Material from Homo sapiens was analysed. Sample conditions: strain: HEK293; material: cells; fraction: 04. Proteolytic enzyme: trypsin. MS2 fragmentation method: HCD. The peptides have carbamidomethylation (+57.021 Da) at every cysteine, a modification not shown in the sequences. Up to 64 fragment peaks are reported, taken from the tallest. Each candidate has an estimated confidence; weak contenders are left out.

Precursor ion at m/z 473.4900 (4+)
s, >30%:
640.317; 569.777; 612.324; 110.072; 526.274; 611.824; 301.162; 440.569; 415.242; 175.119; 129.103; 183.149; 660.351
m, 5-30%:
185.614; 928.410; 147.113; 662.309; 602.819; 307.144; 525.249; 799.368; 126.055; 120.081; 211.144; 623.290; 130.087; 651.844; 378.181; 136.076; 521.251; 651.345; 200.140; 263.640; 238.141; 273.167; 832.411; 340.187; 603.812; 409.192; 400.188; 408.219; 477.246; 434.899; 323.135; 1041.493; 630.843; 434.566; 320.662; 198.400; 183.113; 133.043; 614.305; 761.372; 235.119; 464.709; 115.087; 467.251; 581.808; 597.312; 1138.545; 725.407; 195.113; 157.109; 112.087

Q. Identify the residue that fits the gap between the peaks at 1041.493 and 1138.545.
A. The distance between the peaks is 97.052, which fits the residue mass of proline (P), 97.053.

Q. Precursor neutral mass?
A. (m/z − 1.00728) × 4 = 1889.931 Da.

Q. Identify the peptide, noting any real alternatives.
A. RGSPQNLPIEHHFACK
Confidence: 99%
Alternatives: none in contention

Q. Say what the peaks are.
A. 640.317 is b6, 569.777 is y9^2+, 612.324 is a6, 110.072 is imm. H, 526.274 is b5, 301.162 is b3, 129.103 is y1-H2O, 183.149 is internal LP-CO, 928.410 is y7, 147.113 is y1, 662.309 is y5, 307.144 is y2, 525.249 is y4, 799.368 is y6, 120.081 is imm. F, 211.144 is internal LP, 623.290 is b6-NH3, 130.087 is y1-NH3, 378.181 is y3, 521.251 is y8^2+, 263.640 is b5^2+, 273.167 is a3, 340.187 is internal PIE, 400.188 is y6^2+, 477.246 is internal PIEH, 1041.493 is y8, 320.662 is b6^2+, 133.043 is imm. C(cam), 614.305 is internal PIEHH, 761.372 is internal PIEHHF, 464.709 is y7^2+, 1138.545 is y9, 112.087 is imm. R-NH3

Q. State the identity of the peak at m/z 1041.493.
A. The m/z 1041.493 peak is y8, meaning the last 8 residues (IEHHFACK), charge 1+.

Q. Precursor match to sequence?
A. With a calculated m/z of 473.4902, the error comes to -0.5 ppm.